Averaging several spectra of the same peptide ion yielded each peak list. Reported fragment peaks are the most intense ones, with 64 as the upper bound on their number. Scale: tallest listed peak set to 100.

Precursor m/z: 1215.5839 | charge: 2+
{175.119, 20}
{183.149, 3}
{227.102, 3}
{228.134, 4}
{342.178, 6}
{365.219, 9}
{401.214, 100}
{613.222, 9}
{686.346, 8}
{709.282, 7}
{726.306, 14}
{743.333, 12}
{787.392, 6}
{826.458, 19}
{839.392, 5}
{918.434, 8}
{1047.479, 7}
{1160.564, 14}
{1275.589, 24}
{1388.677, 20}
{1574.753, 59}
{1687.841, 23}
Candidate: SANENNLIWIDLEMTGLDPER
Conf.: firm
Mods: none
Molecular formula: C104H164N28O37S
Theoretical neutral mass: 2429.1533 Da
Share of listed intensity explained: 90%
Bonds covered: 11 of 20
From protein: Oligoribonuclease (orn, P0A784)
Protein's organism: Escherichia coli
Peak annotations:
{175.119, 20} y1
{183.149, 3} ?
{227.102, 3} int. PE
{228.134, 4} int. NL
{342.178, 6} int. NNL
{365.219, 9} ?
{401.214, 100} y3
{613.222, 9} b6-17
{686.346, 8} y6
{709.282, 7} ?
{726.306, 14} b7-17
{743.333, 12} b7
{787.392, 6} y7
{826.458, 19} ?
{839.392, 5} b8-17
{918.434, 8} y8
{1047.479, 7} y9
{1160.564, 14} y10
{1275.589, 24} y11
{1388.677, 20} y12
{1574.753, 59} y13
{1687.841, 23} y14

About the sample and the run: Sample source (organism): Escherichia coli. Fragmentation technique: HCD.